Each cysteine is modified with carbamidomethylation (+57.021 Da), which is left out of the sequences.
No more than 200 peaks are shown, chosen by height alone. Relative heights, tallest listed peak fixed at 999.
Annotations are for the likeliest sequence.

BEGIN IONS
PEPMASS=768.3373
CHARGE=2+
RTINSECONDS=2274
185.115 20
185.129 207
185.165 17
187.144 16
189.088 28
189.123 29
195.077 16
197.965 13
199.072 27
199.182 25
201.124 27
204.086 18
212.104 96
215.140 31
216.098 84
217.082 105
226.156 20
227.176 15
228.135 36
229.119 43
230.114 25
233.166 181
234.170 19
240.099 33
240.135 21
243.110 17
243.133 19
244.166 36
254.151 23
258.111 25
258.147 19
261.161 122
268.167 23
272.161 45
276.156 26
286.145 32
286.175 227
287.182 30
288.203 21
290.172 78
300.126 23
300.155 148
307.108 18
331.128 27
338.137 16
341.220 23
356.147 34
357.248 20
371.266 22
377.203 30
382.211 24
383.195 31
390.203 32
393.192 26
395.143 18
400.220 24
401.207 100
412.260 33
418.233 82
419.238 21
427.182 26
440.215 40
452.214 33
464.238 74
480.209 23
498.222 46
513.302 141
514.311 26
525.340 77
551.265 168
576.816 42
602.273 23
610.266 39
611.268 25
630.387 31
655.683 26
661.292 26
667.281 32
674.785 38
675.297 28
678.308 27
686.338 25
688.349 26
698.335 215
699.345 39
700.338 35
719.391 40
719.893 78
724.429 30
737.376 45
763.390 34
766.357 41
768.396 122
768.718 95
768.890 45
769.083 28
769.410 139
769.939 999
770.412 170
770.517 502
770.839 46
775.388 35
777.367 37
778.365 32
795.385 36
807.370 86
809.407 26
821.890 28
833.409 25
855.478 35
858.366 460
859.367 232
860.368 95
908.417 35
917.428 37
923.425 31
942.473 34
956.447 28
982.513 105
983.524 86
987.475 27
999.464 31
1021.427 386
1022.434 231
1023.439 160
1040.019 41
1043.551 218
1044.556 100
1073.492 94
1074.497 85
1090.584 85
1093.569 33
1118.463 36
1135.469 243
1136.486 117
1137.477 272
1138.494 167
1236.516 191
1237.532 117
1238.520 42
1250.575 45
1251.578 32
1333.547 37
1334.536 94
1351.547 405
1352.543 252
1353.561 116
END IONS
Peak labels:
185.129,b2
258.147,y2-H2O
272.161,a3
276.156,y2
300.155,b3
377.203,y3
383.195,b4-H2O
401.207,b4
464.238,y4
498.222,b5-NH3
551.265,y5
661.292,b6-NH3
667.281,y11-H2O++
678.308,b6
698.335,y6
699.345,y6 isotope
858.366,y7
859.367,y7 isotope
860.368,y7 2nd isotope
1021.427,y8
1022.434,y8 isotope
1023.439,y8 2nd isotope
1118.463,y9-NH3
1135.469,y9
1236.516,y10
1333.547,y11-H2O
1334.536,y11-NH3
1351.547,y11
1352.543,y11 isotope
ID: ALDTNYCFSSTEK (prob. 99%)
Formula: C65H98N16O25S; Calculated mass: 1534.6610 Da; Mass error: -0.6 ppm; Explained intensity: 35%; Bond coverage: 10 of 12; From protein: Transforming growth factor beta-1 proprotein (TGFB1, P01137); Residues: 279-291; Taxon: Homo sapiens; Neutral mass: 1534.660 Da; Residues the ladder does not order: A1-L2, E12-K13

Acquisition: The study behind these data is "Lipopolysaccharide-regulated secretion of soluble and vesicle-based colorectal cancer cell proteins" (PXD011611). organism=Homo sapiens. Digest: trypsin. Instrument = Q Exactive; fragmentation = HCD.